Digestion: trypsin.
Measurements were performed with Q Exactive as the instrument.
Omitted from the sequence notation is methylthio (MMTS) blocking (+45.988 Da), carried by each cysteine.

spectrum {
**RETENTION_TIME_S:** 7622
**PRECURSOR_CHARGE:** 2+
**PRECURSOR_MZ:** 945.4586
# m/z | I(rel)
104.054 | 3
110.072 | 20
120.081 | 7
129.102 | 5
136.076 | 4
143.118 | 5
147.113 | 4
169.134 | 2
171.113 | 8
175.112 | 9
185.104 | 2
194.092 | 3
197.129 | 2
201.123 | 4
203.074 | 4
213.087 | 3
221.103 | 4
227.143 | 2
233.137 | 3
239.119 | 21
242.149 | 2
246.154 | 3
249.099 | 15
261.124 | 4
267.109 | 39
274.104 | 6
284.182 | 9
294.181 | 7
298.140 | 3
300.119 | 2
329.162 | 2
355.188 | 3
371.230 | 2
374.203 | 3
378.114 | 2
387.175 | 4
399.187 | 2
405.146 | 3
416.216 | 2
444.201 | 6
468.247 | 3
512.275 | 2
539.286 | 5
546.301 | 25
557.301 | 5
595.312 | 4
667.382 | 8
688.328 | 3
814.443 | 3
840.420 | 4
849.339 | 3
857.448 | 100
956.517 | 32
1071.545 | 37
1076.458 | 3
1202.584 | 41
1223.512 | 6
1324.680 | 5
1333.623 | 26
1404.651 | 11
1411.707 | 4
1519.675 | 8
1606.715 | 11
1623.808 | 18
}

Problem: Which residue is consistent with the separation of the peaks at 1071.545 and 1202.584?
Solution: Observed 131.039, residue mass 131.040, matched to methionine (M).

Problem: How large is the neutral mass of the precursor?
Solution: Neutral mass = 2 × (m/z − 1.00728) = 1888.903 Da.

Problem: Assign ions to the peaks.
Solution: imm(M) at 104.054, a2 at 143.118, int VP-CO at 169.134, b2 at 171.113, int VP at 197.129, int LS at 201.123, y2 at 246.154, int SDA at 274.104, b4 at 371.230, int MMD at 378.114, int PVDS at 399.187, int SDAM at 405.146, b5-H2O at 468.247, b6-H2O at 539.286, y6 at 546.301, b6 at 557.301, b7 at 688.328, y9-NH3 at 840.420, y9 at 857.448, y10 at 956.517, y11 at 1071.545, y12 at 1202.584, y13 at 1333.623, y14 at 1404.651, y15 at 1519.675, y16 at 1606.715

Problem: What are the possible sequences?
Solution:
1. GLLSDAMMDVPVDSAAAAR [0.99]